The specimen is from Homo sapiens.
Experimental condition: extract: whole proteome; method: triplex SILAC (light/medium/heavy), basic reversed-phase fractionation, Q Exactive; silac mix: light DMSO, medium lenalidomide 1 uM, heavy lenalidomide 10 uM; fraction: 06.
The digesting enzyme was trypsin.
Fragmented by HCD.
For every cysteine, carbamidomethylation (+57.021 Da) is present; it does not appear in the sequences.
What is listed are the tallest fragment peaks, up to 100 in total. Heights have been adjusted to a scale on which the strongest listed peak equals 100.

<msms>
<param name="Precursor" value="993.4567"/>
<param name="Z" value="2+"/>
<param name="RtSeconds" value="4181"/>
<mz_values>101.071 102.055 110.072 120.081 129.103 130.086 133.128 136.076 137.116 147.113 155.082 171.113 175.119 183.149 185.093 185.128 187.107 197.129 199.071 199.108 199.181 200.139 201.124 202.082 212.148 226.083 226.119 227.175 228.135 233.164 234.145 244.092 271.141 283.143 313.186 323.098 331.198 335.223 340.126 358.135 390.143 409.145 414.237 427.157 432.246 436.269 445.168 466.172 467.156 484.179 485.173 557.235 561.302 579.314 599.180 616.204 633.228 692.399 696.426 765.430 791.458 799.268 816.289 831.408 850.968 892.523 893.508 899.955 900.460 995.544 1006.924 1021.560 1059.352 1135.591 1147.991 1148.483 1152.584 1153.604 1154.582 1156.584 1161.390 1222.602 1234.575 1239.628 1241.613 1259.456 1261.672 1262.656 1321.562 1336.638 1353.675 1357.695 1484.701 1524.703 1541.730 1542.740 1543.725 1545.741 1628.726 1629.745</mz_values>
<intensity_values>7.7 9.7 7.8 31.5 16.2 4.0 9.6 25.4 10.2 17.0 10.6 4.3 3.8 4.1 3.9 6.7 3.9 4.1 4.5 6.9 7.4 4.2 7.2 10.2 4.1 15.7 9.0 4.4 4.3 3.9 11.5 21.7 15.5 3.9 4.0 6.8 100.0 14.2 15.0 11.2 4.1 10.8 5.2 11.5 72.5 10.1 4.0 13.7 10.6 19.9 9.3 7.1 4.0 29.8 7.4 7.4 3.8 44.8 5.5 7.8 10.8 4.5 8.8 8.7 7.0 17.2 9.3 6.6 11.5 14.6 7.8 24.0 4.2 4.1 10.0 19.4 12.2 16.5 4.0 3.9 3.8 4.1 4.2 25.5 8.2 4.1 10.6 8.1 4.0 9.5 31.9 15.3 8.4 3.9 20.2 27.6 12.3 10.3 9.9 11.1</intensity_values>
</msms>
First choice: ENNSGMNSMETVLFTPSK
Reliability: 99%
Other possibilities: none close
Formula: C82H132N22O31S2; Monoisotopic mass: 1984.8870 Da; From protein: Inhibitor of Bruton tyrosine kinase (IBTK, Q9P2D0); Position in protein: 1167-1184; Protein's organism: Homo sapiens; Neutral mass: 1984.899 Da; Order not fixed by the main ion series: E1-N2
Peak identities: 102.055 [a1], 120.081 [Imm-F], 129.103 [y1-H2O], 130.086 [y1-NH3], 147.113 [y1], 171.113 [int TP-CO], 185.093 [int PS], 199.108 [int TP], 201.124 [int TV], 202.082 [int NS], 226.083 [b2-H2O], 234.145 [y2], 244.092 [b2], 313.186 [y3-H2O], 331.198 [y3], 340.126 [b3-H2O], 358.135 [b3], 390.143 [int NSGM], 414.237 [y4-H2O], 427.157 [b4-H2O], 432.246 [y4], 445.168 [b4], 484.179 [b5-H2O], 561.302 [y5-H2O], 579.314 [y5], 616.204 [b6-NH3], 633.228 [b6], 692.399 [y6], 791.458 [y7], 816.289 [b8-H2O], 892.523 [y8], 1021.560 [y9], 1152.584 [y10], 1222.602 [y11-NH3], 1239.628 [y11], 1336.638 [y12-NH3], 1353.675 [y12], 1484.701 [y13], 1524.703 [y14-NH3], 1541.730 [y14], 1542.740 [y14 isotope]